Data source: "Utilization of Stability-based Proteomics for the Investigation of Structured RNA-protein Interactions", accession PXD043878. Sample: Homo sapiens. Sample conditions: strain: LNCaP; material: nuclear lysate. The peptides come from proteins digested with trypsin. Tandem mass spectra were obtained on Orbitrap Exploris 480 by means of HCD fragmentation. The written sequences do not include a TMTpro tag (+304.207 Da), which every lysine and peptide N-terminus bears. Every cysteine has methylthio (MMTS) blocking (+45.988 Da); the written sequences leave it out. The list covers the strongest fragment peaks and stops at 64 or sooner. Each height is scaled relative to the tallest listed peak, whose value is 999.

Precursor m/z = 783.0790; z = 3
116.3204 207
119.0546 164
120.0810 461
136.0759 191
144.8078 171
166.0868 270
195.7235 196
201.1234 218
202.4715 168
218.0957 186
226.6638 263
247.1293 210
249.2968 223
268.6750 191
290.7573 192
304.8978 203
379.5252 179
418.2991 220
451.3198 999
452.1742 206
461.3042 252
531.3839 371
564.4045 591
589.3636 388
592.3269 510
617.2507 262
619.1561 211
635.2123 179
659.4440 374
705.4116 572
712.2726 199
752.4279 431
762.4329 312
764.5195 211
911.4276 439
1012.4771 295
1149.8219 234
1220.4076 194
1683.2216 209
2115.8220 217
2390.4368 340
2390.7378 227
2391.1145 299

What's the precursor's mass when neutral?
That works out to 2346.215 Da: (m/z − 1.00728) × 3.

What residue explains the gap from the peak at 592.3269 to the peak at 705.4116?
gap=113.0847; residue=leucine or isoleucine (L/I); residue mass=113.0841

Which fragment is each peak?
451.3198 [y1 +K]; 564.4045 [y2 +I]; 764.5195 [y4 +SL]; 592.3269 [b3 +SAE]; 705.4116 [b4 +L]; 762.4329 [b5 +G]; 911.4276 [b6 +C]; 1012.4771 [b7 +T]

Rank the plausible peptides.
SAELGCTVDEVESLIK 99%

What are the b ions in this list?
b3, b4, b5, b6 and b7.